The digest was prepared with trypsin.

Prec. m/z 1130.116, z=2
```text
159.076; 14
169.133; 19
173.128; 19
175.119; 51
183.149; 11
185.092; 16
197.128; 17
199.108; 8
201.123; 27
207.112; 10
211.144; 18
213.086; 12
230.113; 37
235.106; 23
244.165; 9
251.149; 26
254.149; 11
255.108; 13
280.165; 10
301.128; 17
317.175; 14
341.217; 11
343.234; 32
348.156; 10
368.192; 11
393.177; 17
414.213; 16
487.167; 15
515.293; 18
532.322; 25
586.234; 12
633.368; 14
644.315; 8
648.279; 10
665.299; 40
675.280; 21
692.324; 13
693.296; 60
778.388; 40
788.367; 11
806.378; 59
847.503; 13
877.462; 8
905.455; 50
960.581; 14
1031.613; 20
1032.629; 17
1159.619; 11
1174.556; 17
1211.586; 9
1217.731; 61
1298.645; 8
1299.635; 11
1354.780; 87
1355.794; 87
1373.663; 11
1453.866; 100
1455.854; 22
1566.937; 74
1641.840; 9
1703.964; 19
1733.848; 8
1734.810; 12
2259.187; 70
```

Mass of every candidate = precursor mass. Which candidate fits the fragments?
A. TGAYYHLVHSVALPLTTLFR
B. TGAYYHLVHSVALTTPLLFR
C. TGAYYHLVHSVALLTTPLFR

TGAYYHLVHSVALLTTPLFR, choice C. b and y ions matched to peaks: 16 for A, 16 for B and 18 for C.

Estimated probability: 99%
Peak labels: 159.076 is b2 | 175.119 is y1 | 183.149 is internal PL-CO | 199.108 is internal TP | 207.112 is internal AY-CO | 211.144 is internal PL | 230.113 is b3 | 235.106 is internal AY | 251.149 is internal HL | 301.128 is internal YH | 393.177 is b4 | 414.213 is internal YHL | 515.293 is y4-NH3 | 532.322 is y4 | 633.368 is y5 | 665.299 is a6 | 675.280 is b6-H2O | 693.296 is b6 | 778.388 is a7 | 788.367 is b7-H2O | 806.378 is b7 | 847.503 is y7 | 905.455 is b8 | 960.581 is y8 | 1031.613 is y9 | 1217.731 is y11 | 1299.635 is b12 | 1354.780 is y12 | 1355.794 is y12 13C | 1453.866 is y13 | 1566.937 is y14 | 1703.964 is y15